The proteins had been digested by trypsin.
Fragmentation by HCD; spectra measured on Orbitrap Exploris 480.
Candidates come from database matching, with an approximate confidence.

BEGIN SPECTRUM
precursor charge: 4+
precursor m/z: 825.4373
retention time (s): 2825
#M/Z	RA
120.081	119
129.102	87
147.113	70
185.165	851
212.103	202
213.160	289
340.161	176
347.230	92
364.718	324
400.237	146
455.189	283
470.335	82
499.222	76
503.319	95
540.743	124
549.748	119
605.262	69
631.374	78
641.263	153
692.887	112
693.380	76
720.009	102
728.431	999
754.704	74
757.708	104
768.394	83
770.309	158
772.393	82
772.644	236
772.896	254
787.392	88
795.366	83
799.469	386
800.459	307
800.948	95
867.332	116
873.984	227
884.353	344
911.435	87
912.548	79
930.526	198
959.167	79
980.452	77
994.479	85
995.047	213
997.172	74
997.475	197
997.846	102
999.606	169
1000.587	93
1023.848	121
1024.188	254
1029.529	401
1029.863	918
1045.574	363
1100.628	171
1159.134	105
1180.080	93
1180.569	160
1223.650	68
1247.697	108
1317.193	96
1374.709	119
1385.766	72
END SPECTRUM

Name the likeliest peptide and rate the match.
LVPNQDWENITELFSKHFTSIAPQGVTVK
How sure: secure

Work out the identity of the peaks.
120.08: imm F; 129.10: y1-H2O; 147.11: y1; 185.17: a2; 212.10: PN internal; 213.16: b2; 340.16: PNQ internal; 347.23: y3; 364.72: y7^2; 400.24: y8^2; 455.19: PNQD internal; 503.32: y5; 631.37: y6; 692.89: y13^2; 728.43: y7; 770.31: PNQDWE internal; 772.39: y27^4; 772.64: y27^4 M+1; 772.90: y27^4 M+2; 799.47: y8; 800.46: y15^2; 873.98: y16^2; 912.55: y9; 930.53: y17^2; 959.17: y25^3; 995.05: y18^2; 997.17: y26^3; 1029.53: y27^3; 1029.86: y27^3 M+1; 1045.57: y19^2; 1100.63: y11; 1159.13: y21^2; 1223.65: y22^2; 1247.70: y12